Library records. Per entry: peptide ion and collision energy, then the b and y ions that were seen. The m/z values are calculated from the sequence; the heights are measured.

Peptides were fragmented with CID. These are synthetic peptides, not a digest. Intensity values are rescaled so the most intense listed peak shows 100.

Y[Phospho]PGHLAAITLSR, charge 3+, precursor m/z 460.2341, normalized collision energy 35
[175.119,3] y1
[238.645,19] y4++
[262.151,25] y2
[295.187,19] y5++
[330.706,6] y6++
[341.090,3] b2
[360.149,16] b6++
[375.235,43] y3
[395.668,29] b7++
[452.210,98] b8++
[476.283,100] y4
[502.734,48] b9++
[519.806,8] y10++
[535.170,2] b4
[559.276,15] b10++
[568.333,6] y11++
[589.367,11] y5
[602.792,3] b11++
[648.254,1] b5
[660.404,8] y6
[719.291,9] b6
[790.328,26] b7
[903.412,13] b8
[1004.460,1] b9

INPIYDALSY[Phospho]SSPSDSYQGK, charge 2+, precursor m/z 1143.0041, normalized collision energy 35
[332.193,2] y3
[438.271,4] b4
[495.256,2] y4
[582.288,10] y5
[601.334,4] b5
[697.315,4] y6
[716.361,4] b6
[784.347,5] y7
[785.327,1] y14++
[787.398,12] b7
[881.400,100] y8
[900.483,25] b8
[924.372,3] y16++
[968.432,48] y9
[987.515,11] b9
[1029.441,81] y18++
[1055.464,50] y10
[1086.462,3] y19++
[1230.544,22] b10
[1298.494,29] y11
[1317.576,18] b11
[1385.526,58] y12
[1404.608,11] b12
[1498.610,19] y13
[1569.647,16] y14
[1588.693,2] b14
[1684.674,14] y15
[1703.720,6] b15
[1790.752,3] b16
[1847.737,11] y16
[1953.815,2] b17

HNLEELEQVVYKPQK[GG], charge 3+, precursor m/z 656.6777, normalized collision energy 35
[243.637,2] y3++
[252.109,3] b2
[261.156,12] y1
[312.143,1] b5++
[365.193,2] b3
[368.685,7] b6++
[389.214,5] y2
[433.206,41] b7++
[438.751,17] y6++
[486.267,29] y3
[488.285,12] y7++
[494.236,6] b4
[497.235,26] b8++
[546.770,69] b9++
[552.314,11] y8++
[596.304,32] b10++
[614.362,41] y4
[616.835,8] y9++
[623.278,24] b5
[677.836,7] b11++
[736.362,24] b6
[737.899,14] y11++
[741.883,3] b12++
[777.425,100] y5
[790.409,3] b13++
[802.420,4] y12++
[854.439,22] b14++
[858.962,7] y13++
[865.405,20] b7
[876.494,99] y6
[915.983,10] y14++
[975.562,17] y7
[993.464,42] b8
[1092.532,22] b9
[1103.621,2] y8
[1191.600,9] b10
[1354.664,3] b11

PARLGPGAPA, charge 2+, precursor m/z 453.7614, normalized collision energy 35
[187.108,57] y2
[258.145,2] y3
[325.198,3] b3
[360.711,10] b8++
[409.238,43] b9++
[412.219,4] y5
[438.282,3] b4
[469.241,1] y6
[495.304,5] b5
[582.325,2] y7
[649.378,3] b7
[720.415,100] b8
[738.426,2] y8

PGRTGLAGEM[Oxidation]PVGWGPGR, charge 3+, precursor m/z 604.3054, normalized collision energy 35
[311.183,3] b3
[327.190,2] b7++
[329.193,6] y3
[355.701,2] b8++
[386.215,34] y4
[412.230,2] b4
[413.222,40] y8++
[420.222,18] b9++
[469.252,2] b5
[486.740,25] y9++
[493.740,79] b10++
[542.266,17] b11++
[551.261,3] y10++
[572.294,25] y5
[579.772,8] y11++
[582.336,11] b6
[591.800,58] b12++
[615.290,1] y12++
[620.311,12] b13++
[629.315,88] y6
[653.373,18] b7
[671.832,1] y13++
[700.343,4] y14++
[710.394,9] b8
[713.351,24] b14++
[728.384,15] y7
[741.862,9] b15++
[750.867,2] y15++
[790.388,2] b16++
[818.899,2] b17++
[825.437,100] y8
[828.917,2] y16++
[839.437,21] b9
[857.428,3] y17++
[972.472,6] y9
[986.472,27] b10

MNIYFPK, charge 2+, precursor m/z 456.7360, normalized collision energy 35
[147.113,6] y1
[244.166,20] y2
[246.091,72] b2
[277.652,1] y4++
[334.194,7] y5++
[359.175,31] b3
[391.234,31] y3
[522.238,7] b4
[554.297,83] y4
[667.381,100] y5
[669.307,9] b5
[766.359,7] b6
[781.424,54] y6

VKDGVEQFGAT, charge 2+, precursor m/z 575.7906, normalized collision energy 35
[191.103,5] y2
[228.171,18] b2
[248.124,2] y3
[314.669,5] b6++
[343.198,11] b3
[395.193,20] y4
[400.219,25] b4
[452.232,20] b8++
[480.743,7] b9++
[499.287,64] b5
[516.261,100] b10++
[523.251,23] y5
[526.256,18] y10++
[628.330,32] b6
[652.294,27] y6
[751.362,7] y7
[756.389,59] b7
[808.384,5] y8
[903.457,61] b8
[923.411,39] y9
[960.479,30] b9
[1031.516,52] b10
[1051.505,7] y10

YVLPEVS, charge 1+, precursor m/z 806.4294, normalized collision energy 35
[376.223,2] b3
[431.214,100] y4
[544.298,21] y5
[602.318,8] b5
[701.387,87] b6

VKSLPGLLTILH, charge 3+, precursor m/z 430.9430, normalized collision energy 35
[156.077,6] y1
[228.171,8] b2
[242.150,9] y4++
[269.161,9] y2
[291.684,1] b6++
[298.692,49] y5++
[348.226,53] b7++
[355.234,5] y6++
[382.245,28] y3
[383.745,2] y7++
[404.768,67] b8++
[455.292,24] b9++
[483.293,100] y4
[488.813,2] y9++
[511.834,8] b10++
[525.340,36] b5
[532.329,20] y10++
[568.376,3] b11++
[582.361,11] b6
[596.377,49] y5
[695.445,42] b7
[709.461,2] y6
[766.482,2] y7
[808.529,4] b8